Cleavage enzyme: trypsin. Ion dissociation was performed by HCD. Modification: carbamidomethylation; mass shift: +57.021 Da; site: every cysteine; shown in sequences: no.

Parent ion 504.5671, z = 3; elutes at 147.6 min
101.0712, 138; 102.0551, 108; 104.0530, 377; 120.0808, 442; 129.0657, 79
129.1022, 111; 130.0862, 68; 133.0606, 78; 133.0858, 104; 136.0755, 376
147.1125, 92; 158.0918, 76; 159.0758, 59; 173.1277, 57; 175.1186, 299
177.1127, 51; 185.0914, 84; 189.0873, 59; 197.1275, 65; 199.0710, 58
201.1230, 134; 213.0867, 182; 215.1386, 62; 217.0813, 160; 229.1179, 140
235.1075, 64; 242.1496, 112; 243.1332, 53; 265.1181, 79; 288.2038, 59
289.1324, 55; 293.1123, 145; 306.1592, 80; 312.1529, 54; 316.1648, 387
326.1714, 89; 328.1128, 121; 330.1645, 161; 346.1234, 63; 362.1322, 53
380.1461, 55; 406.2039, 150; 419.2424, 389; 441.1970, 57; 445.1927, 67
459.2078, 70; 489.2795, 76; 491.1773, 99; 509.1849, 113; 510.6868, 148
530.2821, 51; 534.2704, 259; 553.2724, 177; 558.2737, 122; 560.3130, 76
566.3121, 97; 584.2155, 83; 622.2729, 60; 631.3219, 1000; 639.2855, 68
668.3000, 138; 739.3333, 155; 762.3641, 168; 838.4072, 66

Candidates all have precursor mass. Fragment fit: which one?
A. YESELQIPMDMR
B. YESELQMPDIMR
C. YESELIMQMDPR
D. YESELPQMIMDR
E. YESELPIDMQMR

Select B (YESELQMPDIMR). b and y ions matched in the spectrum: 7 for A, 11 for B, 5 for C, 6 for D and 6 for E.

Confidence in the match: 0.99
Annotated peaks: 175.1186 -> y1, 306.1592 -> y2, 419.2424 -> y3, 534.2704 -> y4, 631.3219 -> y5, 316.1648 -> y5^2, 762.3641 -> y6, 293.1123 -> b2, 380.1461 -> b3, 509.1849 -> b4, 622.2729 -> b5, 158.0918 -> y1-17, 289.1324 -> y2-17, 362.1322 -> b3-18, 491.1773 -> b4-18, 265.1181 -> a2, 185.0914 -> int. PD-28, 189.0873 -> int. ES-28, 199.0710 -> int. ES-18, 201.1230 -> int. DI-28, 213.0867 -> int. PD, 215.1386 -> int. EL-28, 217.0813 -> int. ES, 229.1179 -> int. DI, 242.1496 -> int. LQ, 243.1332 -> int. EL, 312.1529 -> int. SEL-18, 326.1714 -> int. PDI, 328.1128 -> int. ESE-18, 330.1645 -> int. SEL, 346.1234 -> int. ESE, 459.2078 -> int. ESEL, 101.0712 -> imm Q, 102.0551 -> imm E, 104.0530 -> imm M, 136.0755 -> imm Y